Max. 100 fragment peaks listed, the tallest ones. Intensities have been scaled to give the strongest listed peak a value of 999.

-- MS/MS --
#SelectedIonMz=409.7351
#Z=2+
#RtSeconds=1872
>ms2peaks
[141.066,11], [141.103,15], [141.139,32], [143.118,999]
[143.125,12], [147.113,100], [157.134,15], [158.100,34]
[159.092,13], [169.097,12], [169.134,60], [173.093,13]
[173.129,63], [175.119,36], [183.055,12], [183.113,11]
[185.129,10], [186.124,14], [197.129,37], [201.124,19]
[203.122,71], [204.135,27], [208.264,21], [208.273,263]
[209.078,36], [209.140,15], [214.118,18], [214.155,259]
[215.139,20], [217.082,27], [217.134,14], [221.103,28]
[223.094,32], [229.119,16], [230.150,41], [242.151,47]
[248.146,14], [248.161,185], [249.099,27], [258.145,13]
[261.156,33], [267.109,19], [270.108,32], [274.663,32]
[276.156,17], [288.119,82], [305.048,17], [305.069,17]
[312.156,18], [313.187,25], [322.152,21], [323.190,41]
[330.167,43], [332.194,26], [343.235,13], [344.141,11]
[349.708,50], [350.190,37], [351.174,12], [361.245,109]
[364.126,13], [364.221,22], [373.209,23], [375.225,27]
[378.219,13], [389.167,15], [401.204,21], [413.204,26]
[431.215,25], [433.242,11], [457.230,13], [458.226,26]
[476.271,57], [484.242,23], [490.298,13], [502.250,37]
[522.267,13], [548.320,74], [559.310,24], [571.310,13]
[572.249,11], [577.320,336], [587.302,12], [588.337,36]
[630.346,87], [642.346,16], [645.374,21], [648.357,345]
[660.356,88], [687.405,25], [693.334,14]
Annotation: 147.113 [y1+]; 248.161 [y2+]; 361.245 [y3+]; 476.271 [y4+]; 577.320 [y5+]; 648.357 [y6+]; 242.151 [b2+]; 458.226 [b4+]; 571.310 [b5+]; 230.150 [y2-H2O+]; 343.235 [y3-H2O+]; 559.310 [y5-H2O+]; 630.346 [y6-H2O+]; 143.118 [a1+]; 214.155 [a2+]; 173.093 [int AT]; 197.129 [int LT-H2O]; 201.124 [int DL-CO]; 215.139 [int LT]; 217.082 [int TD]; 229.119 [int DL]; 270.108 [int ATD-H2O]; 288.119 [int ATD]; 312.156 [int TDL-H2O]; 330.167 [int TDL]; 401.204 [int ATDL]; 431.215 [int TDLT]
Top hit: (+57.02)-LATDLTK - 0.85
Mods: carbamidomethylation on the N-terminus | Theoretical neutral mass: 817.4545 Da | Error: +1.4 ppm | Share of listed intensity explained: 62% | Cleavages seen: 6 of 6 | Source protein: Albumin (Alb, P07724) | Location: 258-264 | Order not shown by the fragments: none

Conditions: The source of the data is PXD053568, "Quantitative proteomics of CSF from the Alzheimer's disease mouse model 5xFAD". The biological source of the sample is Mus musculus. The peptides come from proteins digested with trypsin. Tandem mass spectra were obtained on Q Exactive HF by means of HCD fragmentation.